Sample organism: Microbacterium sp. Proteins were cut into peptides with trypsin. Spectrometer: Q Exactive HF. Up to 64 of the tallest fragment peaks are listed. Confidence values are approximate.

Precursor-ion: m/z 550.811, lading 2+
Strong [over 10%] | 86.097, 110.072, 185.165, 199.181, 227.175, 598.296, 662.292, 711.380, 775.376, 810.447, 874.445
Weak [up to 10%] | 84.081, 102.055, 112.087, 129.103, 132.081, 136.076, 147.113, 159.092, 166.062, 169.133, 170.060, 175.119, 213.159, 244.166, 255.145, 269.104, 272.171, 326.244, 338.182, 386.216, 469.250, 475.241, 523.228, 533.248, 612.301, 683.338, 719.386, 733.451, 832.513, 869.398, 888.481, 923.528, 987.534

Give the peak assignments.
175.119 y1; 272.171 y2; 386.216 y3; 533.248 y4; 662.292 y5; 775.376 y6; 874.445 y7; 987.534 y8; 227.175 b2; 326.244 b3; 255.145 y2-NH3; 469.250 y4-CH4SO; 598.296 y5-CH4SO; 711.380 y6-CH4SO; 810.447 y7-CH4SO; 923.528 y8-CH4SO; 199.181 a2; 185.165 internal IV-CO; 213.159 internal IV; 86.097 immonium L/I; 102.055 immonium E; 112.087 immonium R-NH3

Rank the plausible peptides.
1. IIVIEM[Oxidation]NPR (very strong)

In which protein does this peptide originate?
Carbamoyl phosphate synthase large chain (carB, A0A147F5A9, Microbacterium testaceum), residues 295 to 303; number of other genes with the same peptide: 1.

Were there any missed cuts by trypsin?
No site was missed.